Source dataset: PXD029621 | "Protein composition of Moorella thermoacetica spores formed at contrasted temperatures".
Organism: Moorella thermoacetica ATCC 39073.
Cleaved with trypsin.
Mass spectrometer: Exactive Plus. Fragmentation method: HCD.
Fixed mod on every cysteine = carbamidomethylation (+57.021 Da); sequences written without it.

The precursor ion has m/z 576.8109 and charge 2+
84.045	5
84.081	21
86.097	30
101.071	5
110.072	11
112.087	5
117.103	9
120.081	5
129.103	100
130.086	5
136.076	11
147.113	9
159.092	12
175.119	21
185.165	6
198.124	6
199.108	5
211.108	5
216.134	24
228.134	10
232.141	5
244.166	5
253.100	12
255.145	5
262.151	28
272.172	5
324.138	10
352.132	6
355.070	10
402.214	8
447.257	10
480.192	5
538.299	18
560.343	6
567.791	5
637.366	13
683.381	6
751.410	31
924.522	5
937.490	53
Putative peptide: SKWNVYVTR, 99%
Calculated mass: 1151.6087 Da; Explained intensity: 41%; Bonds covered: 5 of 8; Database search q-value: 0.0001
Identified fragments:
84.045	5 unknown
84.081	21 immonium K-17
86.097	30 unknown
101.071	5 unknown
110.072	11 unknown
112.087	5 immonium R-17
117.103	9 unknown
120.081	5 unknown
129.103	100 unknown
130.086	5 unknown
136.076	11 immonium Y
147.113	9 unknown
159.092	12 immonium W
175.119	21 y1
185.165	6 unknown
198.124	6 b2-18
199.108	5 b2-17
211.108	5 unknown
216.134	24 b2
228.134	10 unknown
232.141	5 unknown
244.166	5 unknown
253.100	12 unknown
255.145	5 unknown
262.151	28 unknown
272.172	5 unknown
324.138	10 unknown
352.132	6 unknown
355.070	10 unknown
402.214	8 b3
447.257	10 unknown
480.192	5 unknown
538.299	18 y4
560.343	6 unknown
567.791	5 unknown
637.366	13 y5
683.381	6 unknown
751.410	31 y6
924.522	5 unknown
937.490	53 y7